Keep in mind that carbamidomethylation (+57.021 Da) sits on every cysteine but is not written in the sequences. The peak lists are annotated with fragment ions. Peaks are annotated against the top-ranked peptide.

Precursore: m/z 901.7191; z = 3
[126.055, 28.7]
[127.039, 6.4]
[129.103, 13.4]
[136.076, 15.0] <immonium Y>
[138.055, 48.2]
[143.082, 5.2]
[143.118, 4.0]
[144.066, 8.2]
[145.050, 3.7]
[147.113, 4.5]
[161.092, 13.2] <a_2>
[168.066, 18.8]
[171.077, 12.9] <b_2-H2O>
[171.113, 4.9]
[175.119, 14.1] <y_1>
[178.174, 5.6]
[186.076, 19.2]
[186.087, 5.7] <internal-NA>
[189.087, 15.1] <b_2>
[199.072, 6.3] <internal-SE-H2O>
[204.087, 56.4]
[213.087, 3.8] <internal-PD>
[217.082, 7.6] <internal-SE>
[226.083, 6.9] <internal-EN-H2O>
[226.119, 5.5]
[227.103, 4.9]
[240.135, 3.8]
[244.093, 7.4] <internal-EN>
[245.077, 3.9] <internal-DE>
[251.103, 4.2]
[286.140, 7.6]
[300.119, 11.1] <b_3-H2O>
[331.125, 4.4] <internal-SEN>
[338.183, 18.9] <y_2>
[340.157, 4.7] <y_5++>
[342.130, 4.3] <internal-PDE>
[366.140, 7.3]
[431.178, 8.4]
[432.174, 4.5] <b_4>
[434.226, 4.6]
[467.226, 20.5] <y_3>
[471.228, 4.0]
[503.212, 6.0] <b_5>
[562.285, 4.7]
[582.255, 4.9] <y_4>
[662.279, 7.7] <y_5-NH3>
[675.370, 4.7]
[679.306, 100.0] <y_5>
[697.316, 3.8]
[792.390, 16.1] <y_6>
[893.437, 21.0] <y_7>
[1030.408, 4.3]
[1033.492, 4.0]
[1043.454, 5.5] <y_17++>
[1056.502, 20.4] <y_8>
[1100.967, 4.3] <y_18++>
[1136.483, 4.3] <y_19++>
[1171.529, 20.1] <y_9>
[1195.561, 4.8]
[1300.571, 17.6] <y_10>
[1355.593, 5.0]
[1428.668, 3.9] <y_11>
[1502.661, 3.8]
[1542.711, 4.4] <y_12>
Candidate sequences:
1. TSENADGQNDENKEDYTIPDEYR [0.99]
Elemental formula: C110H163N31O49; Error: +5.1 ppm; Bond coverage: 16 of 22; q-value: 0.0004

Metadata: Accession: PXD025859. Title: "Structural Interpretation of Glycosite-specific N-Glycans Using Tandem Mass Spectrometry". Proteins were subjected to digestion with trypsin. Mass spectrometer: Orbitrap Fusion Lumos. Fragmentation method: HCD.